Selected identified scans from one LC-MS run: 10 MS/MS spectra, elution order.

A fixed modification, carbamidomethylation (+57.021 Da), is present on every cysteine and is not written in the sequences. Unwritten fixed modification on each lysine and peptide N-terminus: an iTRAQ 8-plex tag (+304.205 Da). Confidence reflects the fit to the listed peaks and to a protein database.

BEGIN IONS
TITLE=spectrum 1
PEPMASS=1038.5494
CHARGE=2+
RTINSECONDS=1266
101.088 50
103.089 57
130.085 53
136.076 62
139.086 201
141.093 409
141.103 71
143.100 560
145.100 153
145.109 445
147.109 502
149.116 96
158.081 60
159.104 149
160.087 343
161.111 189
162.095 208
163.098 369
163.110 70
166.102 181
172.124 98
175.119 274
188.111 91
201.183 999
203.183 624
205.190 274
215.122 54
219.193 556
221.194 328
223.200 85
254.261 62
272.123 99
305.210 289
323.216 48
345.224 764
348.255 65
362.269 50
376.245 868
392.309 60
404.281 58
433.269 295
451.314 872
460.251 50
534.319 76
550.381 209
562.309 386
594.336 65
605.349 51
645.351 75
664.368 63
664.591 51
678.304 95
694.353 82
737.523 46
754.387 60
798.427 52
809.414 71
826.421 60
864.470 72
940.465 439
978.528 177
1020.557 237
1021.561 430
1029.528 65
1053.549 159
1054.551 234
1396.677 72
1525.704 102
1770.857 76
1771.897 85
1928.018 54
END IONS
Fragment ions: y1 = 451.31; y2 = 550.38; y7 = 1021.56; b1 = 376.25; b2 = 433.27; b3 = 562.31; b5 = 826.42; b6 = 940.47; b7 = 1053.55; b4-18 = 645.35; a1 = 348.26; a3 = 534.32; a5 = 798.43; Y immonium = 136.08; cleaved tag = 305.21; b7 isotope = 1054.55
Rank 1: AGETYNIGGNNEVK isolated at M+2 (0.85) / AGETYNIGGNN(deam)EVK isolated at M+1 (0.05)
The extra dalton could be deamidation or an isotope peak.
Molecular formula: C75[13C]14H144N24[15N]2O30
Theoretical neutral mass: 2073.0952 Da
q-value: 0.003

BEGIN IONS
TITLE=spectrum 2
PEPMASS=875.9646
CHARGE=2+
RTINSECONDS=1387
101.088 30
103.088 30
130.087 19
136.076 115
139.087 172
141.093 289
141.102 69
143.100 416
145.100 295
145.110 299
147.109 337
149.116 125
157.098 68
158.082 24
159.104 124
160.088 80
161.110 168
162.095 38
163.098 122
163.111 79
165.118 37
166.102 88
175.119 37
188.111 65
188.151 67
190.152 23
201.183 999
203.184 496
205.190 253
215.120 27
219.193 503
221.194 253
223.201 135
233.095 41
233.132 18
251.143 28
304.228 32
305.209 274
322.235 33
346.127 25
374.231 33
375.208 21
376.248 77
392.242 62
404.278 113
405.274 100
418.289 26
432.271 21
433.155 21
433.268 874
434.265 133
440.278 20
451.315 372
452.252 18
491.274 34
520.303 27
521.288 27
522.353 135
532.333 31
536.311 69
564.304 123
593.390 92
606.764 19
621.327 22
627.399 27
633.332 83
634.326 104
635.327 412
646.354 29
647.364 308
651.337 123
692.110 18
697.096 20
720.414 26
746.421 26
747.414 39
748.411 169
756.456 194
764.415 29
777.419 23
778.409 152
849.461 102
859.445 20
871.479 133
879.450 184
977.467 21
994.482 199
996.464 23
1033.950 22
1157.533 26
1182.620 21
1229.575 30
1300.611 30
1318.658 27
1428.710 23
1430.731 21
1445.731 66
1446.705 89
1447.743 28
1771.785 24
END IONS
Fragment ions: y1 = 451.32; y2 = 522.35; y3 = 593.39; y4 = 756.46; y5 = 871.48; b1 = 433.27; b2 = 564.30; b3 = 651.34; b4 = 764.42; b5 = 879.45; b6 = 994.48; b7 = 1157.53; y9-17 = 1300.61; b3-18 = 633.33; b3-17 = 634.33; b4-18 = 746.42; b6-17 = 977.47; a1 = 405.27; a2 = 536.31; Y immonium = 136.08; cleaved tag = 305.21; b3-17 isotope = 635.33
Rank 1: QMSLDDYAAK isolated at M+1 (0.99)
Molecular formula: C62[13C]14H124N18[15N]2O24S
Theoretical neutral mass: 1748.9228 Da
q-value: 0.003

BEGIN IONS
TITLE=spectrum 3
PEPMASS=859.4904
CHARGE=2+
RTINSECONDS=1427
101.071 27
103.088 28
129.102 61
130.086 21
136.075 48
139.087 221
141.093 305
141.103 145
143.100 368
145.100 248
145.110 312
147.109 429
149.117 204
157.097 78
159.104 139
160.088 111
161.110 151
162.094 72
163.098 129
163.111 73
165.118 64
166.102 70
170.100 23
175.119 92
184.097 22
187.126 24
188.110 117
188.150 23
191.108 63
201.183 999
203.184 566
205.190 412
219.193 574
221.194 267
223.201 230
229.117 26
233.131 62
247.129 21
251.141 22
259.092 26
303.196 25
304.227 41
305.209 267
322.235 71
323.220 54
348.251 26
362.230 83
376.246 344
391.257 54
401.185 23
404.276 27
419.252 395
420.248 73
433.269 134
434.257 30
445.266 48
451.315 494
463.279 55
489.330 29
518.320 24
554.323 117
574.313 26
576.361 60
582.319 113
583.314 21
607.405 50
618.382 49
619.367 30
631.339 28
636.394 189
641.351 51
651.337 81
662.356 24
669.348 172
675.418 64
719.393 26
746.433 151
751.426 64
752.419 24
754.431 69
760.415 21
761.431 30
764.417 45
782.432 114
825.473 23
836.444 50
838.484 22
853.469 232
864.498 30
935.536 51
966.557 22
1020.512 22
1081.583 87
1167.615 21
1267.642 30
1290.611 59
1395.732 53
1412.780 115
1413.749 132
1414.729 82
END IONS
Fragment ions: y1 = 451.32; y3 = 636.39; y4 = 751.43; y5 = 864.50; y6 = 935.54; b1 = 419.25; b2 = 582.32; b3 = 669.35; b4 = 782.43; b5 = 853.47; b6 = 966.56; b7 = 1081.58; y3-18 = 618.38; y3-17 = 619.37; b3-18 = 651.34; b4-18 = 764.42; b5-17 = 836.44; a1 = 391.26; a2 = 554.32; a3 = 641.35; a5 = 825.47; Q immonium = 101.07; Y immonium = 136.08; cleaved tag = 305.21
Rank 1: NYSLAIDGQK isolated at M+1 (0.99)
Molecular formula: C62[13C]14H125N19[15N]2O23
Theoretical neutral mass: 1715.9668 Da
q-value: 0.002

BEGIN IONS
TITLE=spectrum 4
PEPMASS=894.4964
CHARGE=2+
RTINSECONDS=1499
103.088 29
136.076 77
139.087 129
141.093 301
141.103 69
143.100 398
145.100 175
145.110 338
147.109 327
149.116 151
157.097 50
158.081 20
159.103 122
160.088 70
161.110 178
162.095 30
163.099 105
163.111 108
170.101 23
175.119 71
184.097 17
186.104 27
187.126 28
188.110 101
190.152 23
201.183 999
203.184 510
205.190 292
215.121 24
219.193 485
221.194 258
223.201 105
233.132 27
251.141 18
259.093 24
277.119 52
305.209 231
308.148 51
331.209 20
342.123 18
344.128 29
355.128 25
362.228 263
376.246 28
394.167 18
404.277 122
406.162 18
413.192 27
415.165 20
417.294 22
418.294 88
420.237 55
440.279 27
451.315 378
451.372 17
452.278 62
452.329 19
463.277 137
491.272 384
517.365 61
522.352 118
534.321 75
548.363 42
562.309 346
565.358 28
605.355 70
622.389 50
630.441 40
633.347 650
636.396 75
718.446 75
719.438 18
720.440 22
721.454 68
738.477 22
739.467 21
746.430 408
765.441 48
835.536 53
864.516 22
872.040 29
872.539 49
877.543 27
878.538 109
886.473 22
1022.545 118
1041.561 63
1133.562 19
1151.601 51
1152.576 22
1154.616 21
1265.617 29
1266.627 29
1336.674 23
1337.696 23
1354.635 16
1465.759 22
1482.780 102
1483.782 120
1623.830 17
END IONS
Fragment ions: y1 = 451.32; y2 = 522.35; y3 = 636.40; y4 = 765.44; y6 = 1041.56; y7 = 1154.62; b1 = 362.23; b2 = 491.27; b3 = 562.31; b4 = 633.35; b5 = 746.43; b7 = 1022.55; b8 = 1151.60; b9 = 1265.62; b10 = 1336.67; b8-18 = 1133.56; a2 = 463.28; a3 = 534.32; a4 = 605.36; int. FEE = 406.16; cleaved tag = 305.21; b9 isotope = 1266.63
Rank 1: GEAAIFEENAK isolated at M+1 (0.99)
Molecular formula: C65[13C]14H127N19[15N]2O25
Theoretical neutral mass: 1785.9722 Da
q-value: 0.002

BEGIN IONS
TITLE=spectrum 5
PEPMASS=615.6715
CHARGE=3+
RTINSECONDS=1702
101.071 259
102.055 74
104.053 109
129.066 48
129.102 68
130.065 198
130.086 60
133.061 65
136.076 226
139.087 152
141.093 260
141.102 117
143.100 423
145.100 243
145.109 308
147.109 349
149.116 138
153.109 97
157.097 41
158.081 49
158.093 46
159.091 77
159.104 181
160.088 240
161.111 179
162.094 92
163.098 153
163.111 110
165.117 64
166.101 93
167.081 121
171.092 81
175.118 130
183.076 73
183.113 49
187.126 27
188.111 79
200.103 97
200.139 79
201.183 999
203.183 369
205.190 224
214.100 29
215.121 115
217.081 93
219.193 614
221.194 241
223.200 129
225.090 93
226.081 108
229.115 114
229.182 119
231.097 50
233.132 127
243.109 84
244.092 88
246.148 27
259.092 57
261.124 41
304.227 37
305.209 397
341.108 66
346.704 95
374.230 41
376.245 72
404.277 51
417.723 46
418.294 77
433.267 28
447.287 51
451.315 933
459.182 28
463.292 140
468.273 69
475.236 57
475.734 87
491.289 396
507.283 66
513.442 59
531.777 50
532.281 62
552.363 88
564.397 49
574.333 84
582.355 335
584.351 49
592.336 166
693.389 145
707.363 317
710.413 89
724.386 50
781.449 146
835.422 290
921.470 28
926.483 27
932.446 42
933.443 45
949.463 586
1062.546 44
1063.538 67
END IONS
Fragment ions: y1 = 451.32; y2 = 582.36; y3 = 710.41; y4 = 781.45; b1 = 491.29; b2 = 592.34; b3 = 707.36; b4 = 835.42; b5 = 949.46; b6 = 1062.55; y3-17 = 693.39; a1 = 463.29; a5 = 921.47; int. TDQN = 459.18; Q immonium = 101.07; M immonium = 104.05; W immonium = 159.09; cleaved tag = 305.21
Rank 1: WTDQNIAQMK isolated at M+2 (0.99)
Molecular formula: C67[13C]14H131N21[15N]2O23S
Theoretical neutral mass: 1841.9919 Da
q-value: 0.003

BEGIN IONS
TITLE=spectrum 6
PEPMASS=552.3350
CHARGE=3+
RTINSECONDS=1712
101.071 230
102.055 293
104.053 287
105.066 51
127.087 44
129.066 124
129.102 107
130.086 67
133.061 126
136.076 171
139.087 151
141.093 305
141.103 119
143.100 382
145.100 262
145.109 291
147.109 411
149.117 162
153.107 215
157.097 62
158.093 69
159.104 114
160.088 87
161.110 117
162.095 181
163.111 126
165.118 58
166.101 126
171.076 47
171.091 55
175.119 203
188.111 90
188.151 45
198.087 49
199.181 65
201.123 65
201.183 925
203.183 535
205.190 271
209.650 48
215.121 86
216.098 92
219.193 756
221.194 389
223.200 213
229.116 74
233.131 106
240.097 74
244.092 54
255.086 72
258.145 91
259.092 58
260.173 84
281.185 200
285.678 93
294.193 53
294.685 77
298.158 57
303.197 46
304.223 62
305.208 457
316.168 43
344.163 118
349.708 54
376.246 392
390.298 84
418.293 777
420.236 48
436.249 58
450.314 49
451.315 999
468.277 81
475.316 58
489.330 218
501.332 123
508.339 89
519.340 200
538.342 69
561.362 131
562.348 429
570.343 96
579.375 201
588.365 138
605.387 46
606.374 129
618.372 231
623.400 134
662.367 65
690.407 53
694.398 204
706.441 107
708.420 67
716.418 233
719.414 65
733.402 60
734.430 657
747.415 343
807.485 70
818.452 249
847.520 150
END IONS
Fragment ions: y1 = 451.32; y2 = 579.38; y3 = 694.40; y4 = 807.49; b1 = 418.29; b2 = 519.34; b3 = 606.37; b4 = 734.43; b5 = 847.52; y2-18 = 561.36; y2-17 = 562.35; b2-18 = 501.33; b3-18 = 588.37; b4-18 = 716.42; a1 = 390.30; Q immonium = 101.07; cleaved tag = 305.21
Rank 1: LTSQILDQK isolated at M+1 (0.99)
Molecular formula: C59[13C]14H128N18[15N]2O22
Theoretical neutral mass: 1652.9922 Da
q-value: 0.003

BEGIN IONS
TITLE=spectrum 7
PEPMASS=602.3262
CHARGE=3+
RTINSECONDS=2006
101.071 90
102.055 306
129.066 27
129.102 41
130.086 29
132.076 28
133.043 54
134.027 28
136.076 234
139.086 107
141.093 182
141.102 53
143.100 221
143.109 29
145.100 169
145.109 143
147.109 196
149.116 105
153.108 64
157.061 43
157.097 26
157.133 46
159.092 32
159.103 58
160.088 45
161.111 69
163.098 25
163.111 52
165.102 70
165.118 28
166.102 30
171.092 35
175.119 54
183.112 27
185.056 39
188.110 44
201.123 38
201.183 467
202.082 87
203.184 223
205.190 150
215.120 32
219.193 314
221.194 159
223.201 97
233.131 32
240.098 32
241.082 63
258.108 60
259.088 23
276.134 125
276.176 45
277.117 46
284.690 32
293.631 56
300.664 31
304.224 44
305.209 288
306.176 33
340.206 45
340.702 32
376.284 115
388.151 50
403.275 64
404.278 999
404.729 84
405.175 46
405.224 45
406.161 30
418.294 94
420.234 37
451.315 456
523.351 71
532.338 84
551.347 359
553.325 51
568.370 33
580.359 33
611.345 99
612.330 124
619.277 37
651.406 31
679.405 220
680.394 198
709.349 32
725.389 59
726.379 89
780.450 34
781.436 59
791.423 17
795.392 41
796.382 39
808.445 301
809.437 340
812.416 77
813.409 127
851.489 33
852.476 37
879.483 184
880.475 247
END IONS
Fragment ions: y1 = 451.32; y2 = 611.35; y2^2+ = 306.18; y3 = 726.38; y4 = 813.41; b1 = 404.28; b2 = 551.35; b3 = 679.41; b4 = 808.45; b5 = 879.48; y3-17 = 709.35; y4-18 = 795.39; y4-17 = 796.38; b4-17 = 791.42; a1 = 376.28; a2 = 523.35; a3 = 651.41; a4 = 780.45; a5 = 851.49; int. FQE = 405.18; Q immonium = 101.07; E immonium = 102.06; C(cam) immonium = 133.04; cleaved tag = 305.21
Rank 1: VFQEALSN(deam)CK (0.90)
Molecular formula: C65[13C]14H129N19[15N]2O24S
Theoretical neutral mass: 1803.9650 Da
Precursor mass error: -4.6 ppm
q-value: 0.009

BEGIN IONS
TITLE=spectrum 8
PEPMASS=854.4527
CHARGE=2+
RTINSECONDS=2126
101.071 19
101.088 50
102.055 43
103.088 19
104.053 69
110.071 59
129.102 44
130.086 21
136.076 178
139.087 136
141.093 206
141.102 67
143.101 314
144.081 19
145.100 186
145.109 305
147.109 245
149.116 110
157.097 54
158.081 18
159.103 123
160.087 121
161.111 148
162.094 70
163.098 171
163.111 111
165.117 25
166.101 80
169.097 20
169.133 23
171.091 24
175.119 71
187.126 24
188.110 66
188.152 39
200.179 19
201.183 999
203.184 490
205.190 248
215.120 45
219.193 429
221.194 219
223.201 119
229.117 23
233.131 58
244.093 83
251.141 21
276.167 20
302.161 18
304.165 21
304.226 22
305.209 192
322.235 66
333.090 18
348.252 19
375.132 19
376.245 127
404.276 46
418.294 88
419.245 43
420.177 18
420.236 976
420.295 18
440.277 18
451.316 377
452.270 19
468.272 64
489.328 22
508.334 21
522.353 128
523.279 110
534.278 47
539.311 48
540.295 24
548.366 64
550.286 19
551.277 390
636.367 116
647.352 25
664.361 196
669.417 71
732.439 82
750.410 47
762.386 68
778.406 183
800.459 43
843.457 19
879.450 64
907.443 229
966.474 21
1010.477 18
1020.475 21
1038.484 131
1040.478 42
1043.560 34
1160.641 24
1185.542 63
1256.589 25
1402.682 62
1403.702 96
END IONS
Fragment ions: y1 = 451.32; y2 = 522.35; y3 = 669.42; y4 = 800.46; b1 = 420.24; b2 = 551.28; b3 = 664.36; b4 = 778.41; b5 = 907.44; b6 = 1038.48; b7 = 1185.54; b8 = 1256.59; b6-18 = 1020.48; a2 = 523.28; a3 = 636.37; a4 = 750.41; a5 = 879.45; int. NEM = 375.13; E immonium = 102.06; M immonium = 104.05; cleaved tag = 305.21
Rank 1: DMINEMFAK isolated at M+1 (0.99)
Molecular formula: C61[13C]14H123N17[15N]2O21S2
Theoretical neutral mass: 1705.8993 Da
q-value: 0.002

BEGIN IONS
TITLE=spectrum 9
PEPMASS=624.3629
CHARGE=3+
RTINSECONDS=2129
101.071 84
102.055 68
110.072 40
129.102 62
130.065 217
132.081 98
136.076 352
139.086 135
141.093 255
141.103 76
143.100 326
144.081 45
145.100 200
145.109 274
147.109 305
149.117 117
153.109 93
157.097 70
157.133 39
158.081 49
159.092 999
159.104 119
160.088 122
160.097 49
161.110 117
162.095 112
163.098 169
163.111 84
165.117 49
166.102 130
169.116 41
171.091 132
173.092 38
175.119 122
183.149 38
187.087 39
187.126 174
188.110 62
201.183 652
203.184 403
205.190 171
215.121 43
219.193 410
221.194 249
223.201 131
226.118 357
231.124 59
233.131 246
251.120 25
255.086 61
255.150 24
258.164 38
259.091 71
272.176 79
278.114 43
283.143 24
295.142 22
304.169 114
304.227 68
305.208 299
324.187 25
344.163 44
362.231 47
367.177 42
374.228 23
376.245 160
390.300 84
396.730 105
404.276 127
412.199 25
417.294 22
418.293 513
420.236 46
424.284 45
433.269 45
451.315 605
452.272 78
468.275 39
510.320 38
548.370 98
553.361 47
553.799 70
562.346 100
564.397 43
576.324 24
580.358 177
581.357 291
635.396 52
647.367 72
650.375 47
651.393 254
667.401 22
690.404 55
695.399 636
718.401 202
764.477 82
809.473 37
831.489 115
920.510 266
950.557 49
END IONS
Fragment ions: y1 = 451.32; y2 = 580.36; y3 = 651.39; y4 = 764.48; y5 = 950.56; b1 = 418.29; b2 = 581.36; b3 = 695.40; b5 = 920.51; y2-18 = 562.35; y4-17^2+ = 374.23; a1 = 390.30; a2 = 553.36; a3 = 667.40; int. PQW = 412.20; Q immonium = 101.07; E immonium = 102.06; Y immonium = 136.08; W immonium = 159.09; W immonium isotope = 160.10
Rank 1: LYNPQWLAEK isolated at M+1 (0.99)
Molecular formula: C74[13C]14H136N20[15N]2O22
Theoretical neutral mass: 1869.0610 Da
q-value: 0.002

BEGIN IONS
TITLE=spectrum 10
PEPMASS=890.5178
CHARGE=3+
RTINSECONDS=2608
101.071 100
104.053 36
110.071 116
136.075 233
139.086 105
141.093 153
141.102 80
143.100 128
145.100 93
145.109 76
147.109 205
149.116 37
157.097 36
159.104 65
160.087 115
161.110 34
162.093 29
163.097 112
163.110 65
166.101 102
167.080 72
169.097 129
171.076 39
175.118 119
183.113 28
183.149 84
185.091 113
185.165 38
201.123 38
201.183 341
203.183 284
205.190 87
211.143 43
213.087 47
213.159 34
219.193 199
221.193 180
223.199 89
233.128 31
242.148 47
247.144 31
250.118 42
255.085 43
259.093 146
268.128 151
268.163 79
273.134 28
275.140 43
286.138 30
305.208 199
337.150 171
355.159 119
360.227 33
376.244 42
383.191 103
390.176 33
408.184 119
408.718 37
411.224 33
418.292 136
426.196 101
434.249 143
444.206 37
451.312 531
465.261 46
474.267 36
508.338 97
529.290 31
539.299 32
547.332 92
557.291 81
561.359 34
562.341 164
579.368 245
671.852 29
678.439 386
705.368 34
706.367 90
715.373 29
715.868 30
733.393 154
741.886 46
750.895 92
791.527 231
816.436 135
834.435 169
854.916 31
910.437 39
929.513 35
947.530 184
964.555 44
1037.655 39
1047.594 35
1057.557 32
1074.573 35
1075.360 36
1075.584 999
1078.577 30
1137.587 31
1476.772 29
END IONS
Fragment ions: y1 = 451.31; y2 = 579.37; y3 = 678.44; y4 = 791.53; y6 = 1037.66; b1 = 434.25; b2 = 547.33; b4 = 733.39; b5 = 834.44; b6 = 947.53; b7 = 1075.58; y2-18 = 561.36; y2-17 = 562.34; b4-18 = 715.37; b5-18 = 816.44; b6-18 = 929.51; b7-18 = 1057.56; int. PST-18 = 268.13; int. PST = 286.14; int. PSTSA = 444.21; Q immonium = 101.07; cleaved tag = 305.21
Rank 1: ELGETLQPSTSALFVLVQK isolated at M+1 (0.99)
Molecular formula: C107[13C]14H202N28[15N]2O36
Theoretical neutral mass: 2667.5308 Da
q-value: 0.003

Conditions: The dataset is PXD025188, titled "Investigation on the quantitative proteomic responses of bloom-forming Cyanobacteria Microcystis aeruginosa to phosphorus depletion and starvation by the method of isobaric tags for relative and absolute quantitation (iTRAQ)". Sample: Microcystis aeruginosa. Recorded for this sample: strain: FACHB-905; material: cells; medium: BG-11 with varied phosphorus; time: 7 days; mixed conditions: phosphorus 5.4 mg/L (2 replicates), 0.054 mg/L (3 replicates), 0 mg/L (3 replicates); fraction: SCX fraction 7. Protease used: trypsin. The peptide ions were fragmented by HCD; the mass spectrometer was Q Exactive HF.